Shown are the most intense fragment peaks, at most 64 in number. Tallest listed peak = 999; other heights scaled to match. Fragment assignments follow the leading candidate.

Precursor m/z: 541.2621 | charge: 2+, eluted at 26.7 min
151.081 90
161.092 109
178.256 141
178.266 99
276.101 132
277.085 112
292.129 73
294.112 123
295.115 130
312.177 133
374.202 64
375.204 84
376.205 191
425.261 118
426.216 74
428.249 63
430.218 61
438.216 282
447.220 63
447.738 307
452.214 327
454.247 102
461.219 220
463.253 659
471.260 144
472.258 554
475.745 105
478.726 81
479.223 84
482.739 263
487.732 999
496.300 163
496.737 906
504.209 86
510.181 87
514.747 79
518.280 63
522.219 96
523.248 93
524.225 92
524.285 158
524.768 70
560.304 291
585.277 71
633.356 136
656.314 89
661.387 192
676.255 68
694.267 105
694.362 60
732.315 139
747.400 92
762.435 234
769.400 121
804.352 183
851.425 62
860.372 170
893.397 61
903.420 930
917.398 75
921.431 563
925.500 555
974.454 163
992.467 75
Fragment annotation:
ion	m/z
b9-H2O 2+	487.732
b8-H2O	903.420
b9 2+	496.737
b8	921.431
b8-H2O 2+	452.214
y6	560.304
b8 2+	461.219
b7-H2O	804.352
b9-H2O	974.454
y2	161.092
b6	694.267
b4	522.219
b4-H2O	504.209
b9	992.467
y8 2+	426.216
int YQ	292.129
b6-H2O	676.255
y8	851.425
Candidates:
1. ETYQGDKVAA | 99%
Molecular formula: C46H72N12O18 | Precursor mass error: +0.8 ppm | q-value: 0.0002 | Organism: Homo sapiens | Measured neutral mass: 1080.510 Da | Residues the ladder does not order: E1-T2, Y3-Q4, G5-D6, K7-V8
Likely co-fragmented peptide: SVFNHAIRH/2 at m/z 540.79, with y2 312.177, y3 425.261, y4 496.300, b5 585.277, y5 633.356, b6 656.314, y6 747.400, b7 769.400, b8 925.500

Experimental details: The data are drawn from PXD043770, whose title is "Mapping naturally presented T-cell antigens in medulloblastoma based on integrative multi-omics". The sample under study is from Homo sapiens. Experimental condition: material: brain tumor tissue; clinical group: medulloblastoma; extract: HLA class I immunoprecipitation (W6/32). Was there a digestion step? No, the peptides were measured without protease treatment. The fragmentation method was CID, and the measurements were made on Orbitrap Fusion Lumos.